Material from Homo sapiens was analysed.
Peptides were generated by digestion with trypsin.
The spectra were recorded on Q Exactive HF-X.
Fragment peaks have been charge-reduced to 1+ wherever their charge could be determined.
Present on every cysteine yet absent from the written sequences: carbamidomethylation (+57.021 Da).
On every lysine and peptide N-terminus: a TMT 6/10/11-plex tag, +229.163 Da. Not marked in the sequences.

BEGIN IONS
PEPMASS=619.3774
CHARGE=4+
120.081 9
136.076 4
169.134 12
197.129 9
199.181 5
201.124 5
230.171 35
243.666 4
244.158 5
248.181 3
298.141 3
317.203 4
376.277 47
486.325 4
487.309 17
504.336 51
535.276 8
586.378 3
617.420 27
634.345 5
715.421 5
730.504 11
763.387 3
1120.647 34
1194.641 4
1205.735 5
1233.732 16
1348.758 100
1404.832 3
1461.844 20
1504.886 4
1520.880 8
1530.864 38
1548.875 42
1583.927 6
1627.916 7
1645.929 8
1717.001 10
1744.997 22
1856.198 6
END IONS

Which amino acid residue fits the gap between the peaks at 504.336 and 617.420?
Measured gap 113.084 versus residue mass 113.084: a match to leucine or isoleucine (L/I).

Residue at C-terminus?
K, that is, lysine.

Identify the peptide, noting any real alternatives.
SMSVEKIDISPVLLQK
How sure: 99%

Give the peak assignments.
{"169.13": "int(PV-CO)", "197.13": "int(PV)", "201.12": "int(IS)", "230.17": "cleaved tag", "244.16": "y2-NH3 2+", "317.20": "b1", "376.28": "y1", "486.33": "y2-H2O", "487.31": "y2-NH3", "504.34": "y2", "535.28": "b3", "586.38": "int(VEK)", "617.42": "y3", "634.35": "b4", "715.42": "int(EKID)", "730.50": "y4", "763.39": "b5", "1120.65": "b6", "1205.74": "a7", "1233.73": "b7", "1348.76": "b8", "1461.84": "b9", "1520.88": "a10", "1530.86": "b10-H2O", "1548.88": "b10", "1627.92": "b11-H2O", "1645.93": "b11", "1717.00": "a12", "1745.00": "b12"}

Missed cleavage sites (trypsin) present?
1 altogether: after K6.